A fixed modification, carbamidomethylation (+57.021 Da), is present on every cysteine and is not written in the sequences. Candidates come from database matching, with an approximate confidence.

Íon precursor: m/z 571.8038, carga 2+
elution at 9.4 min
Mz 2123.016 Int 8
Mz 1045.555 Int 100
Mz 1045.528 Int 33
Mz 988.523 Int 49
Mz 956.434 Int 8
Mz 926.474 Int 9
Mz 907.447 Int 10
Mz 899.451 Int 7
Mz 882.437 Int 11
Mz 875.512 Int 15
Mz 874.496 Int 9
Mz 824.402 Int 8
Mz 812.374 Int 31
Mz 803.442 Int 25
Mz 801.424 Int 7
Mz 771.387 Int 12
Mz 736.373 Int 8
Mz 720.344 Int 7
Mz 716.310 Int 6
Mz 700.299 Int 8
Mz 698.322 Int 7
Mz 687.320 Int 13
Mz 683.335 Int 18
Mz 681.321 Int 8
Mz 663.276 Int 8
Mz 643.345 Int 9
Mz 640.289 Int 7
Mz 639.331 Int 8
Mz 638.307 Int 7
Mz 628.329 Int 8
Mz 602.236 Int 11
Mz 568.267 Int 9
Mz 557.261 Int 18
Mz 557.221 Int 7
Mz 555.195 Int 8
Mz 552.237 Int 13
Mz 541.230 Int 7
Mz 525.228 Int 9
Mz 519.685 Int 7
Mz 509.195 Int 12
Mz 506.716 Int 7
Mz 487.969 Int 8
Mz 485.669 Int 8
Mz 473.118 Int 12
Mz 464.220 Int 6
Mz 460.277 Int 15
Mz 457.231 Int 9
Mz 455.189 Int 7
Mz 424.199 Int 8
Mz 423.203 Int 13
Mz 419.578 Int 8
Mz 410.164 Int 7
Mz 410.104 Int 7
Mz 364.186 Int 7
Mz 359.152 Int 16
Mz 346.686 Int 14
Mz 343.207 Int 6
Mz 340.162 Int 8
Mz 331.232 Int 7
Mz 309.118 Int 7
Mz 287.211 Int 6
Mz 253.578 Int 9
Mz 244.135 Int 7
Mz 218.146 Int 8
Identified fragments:
mz,ion
218.146,y2 +AK
331.232,y3 +L
460.277,y4 +E
803.442,y7 +TEI
874.496,y8 +A
988.523,y10 +GG
1045.555,y11 +G
340.162,b5
683.335,b8 +TEI
812.374,b9 +E
423.203,b6-H2O
552.237,b7-H2O
907.447,b10-H2O
359.152,int. GATE
Leading candidate: PGGGATEIELAK [confident, 99%]
Calculated monoisotopic mass: 1141.5979 Da | Error: -4.2 ppm | Explained intensity: 42% | Bond coverage: 7 of 11 | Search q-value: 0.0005 | Observed mass: 1141.593 Da | Order not fixed by the main ion series: T6-I8, A11-K12

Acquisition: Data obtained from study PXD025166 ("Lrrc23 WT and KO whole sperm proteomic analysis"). The sample comes from Mus musculus. Sample details: material: sperm; genotype: wild type; extract: urea lysate, trypsin digest. Proteins were proteolysed with trypsin. The instrument in this experiment was timsTOF Pro.